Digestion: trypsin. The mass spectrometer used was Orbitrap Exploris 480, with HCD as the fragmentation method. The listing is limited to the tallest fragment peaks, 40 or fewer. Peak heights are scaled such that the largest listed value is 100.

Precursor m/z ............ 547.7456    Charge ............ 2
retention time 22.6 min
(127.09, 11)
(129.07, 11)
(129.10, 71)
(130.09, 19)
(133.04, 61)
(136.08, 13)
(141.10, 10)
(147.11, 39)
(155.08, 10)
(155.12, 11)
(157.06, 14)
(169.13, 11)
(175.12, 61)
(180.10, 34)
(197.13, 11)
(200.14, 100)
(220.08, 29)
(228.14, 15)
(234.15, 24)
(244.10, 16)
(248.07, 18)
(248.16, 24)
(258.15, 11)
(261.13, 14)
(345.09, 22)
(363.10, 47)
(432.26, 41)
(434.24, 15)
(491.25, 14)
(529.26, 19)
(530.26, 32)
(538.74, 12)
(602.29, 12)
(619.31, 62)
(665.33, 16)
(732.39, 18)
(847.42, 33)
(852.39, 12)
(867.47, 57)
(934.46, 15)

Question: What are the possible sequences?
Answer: C[+57.0215]SDIGANETK (99%)

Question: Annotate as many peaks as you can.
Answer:
* 129.10 = y1-H2O
* 130.09 = y1-NH3
* 133.04 = a1
* 147.11 = y1
* 220.08 = a2
* 248.07 = b2
* 248.16 = y2
* 345.09 = b3-H2O
* 363.10 = b3
* 491.25 = y4
* 538.74 = parent-H2O 2+
* 619.31 = y6
* 732.39 = y7
* 847.42 = y8
* 934.46 = y9

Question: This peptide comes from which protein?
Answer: Zonadhesin-like (A0A8R2R4Q9), residues 2555 to 2564; number of other genes with the same peptide: 2.

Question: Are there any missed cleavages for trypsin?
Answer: There are none.